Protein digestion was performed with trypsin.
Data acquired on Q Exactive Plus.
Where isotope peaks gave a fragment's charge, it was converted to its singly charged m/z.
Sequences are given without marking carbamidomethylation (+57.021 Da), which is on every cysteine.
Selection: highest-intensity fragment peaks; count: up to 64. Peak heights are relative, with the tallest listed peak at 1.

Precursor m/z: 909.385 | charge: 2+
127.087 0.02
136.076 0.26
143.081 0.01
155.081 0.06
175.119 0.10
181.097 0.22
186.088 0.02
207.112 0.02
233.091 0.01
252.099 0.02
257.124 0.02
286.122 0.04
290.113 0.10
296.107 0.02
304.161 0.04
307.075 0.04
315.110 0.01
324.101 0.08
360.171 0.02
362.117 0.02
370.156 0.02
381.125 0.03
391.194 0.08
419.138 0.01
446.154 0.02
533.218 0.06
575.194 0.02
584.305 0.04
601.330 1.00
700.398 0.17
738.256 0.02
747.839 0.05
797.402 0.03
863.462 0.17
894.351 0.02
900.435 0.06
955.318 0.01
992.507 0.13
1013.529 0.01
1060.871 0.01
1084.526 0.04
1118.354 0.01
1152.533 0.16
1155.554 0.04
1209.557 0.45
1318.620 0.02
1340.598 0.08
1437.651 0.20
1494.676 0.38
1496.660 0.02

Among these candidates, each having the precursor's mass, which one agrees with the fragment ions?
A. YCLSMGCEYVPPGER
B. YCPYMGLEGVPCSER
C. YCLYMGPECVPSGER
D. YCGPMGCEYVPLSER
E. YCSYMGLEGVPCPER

Choice D (YCGPMGCEYVPLSER).

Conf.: 99%
Identified fragments: 175.119 is y1 | 304.161 is y2 | 391.194 is y3 | 601.330 is y5 | 700.398 is y6 | 863.462 is y7 | 992.507 is y8 | 1152.533 is y9 | 1209.557 is y10 | 1340.598 is y11 | 1437.651 is y12 | 1494.676 is y13 | 747.839 is y13++ | 324.101 is b2 | 381.125 is b3 | 955.318 is b8 | 584.305 is y5-NH3 | 296.107 is a2 | 127.087 is internal GP-CO | 155.081 is internal GP | 286.122 is internal GPM | 315.110 is internal CGP | 446.154 is internal CGPM | 575.194 is internal PMGCE | 738.256 is internal PMGCEY | 136.076 is imm(Y)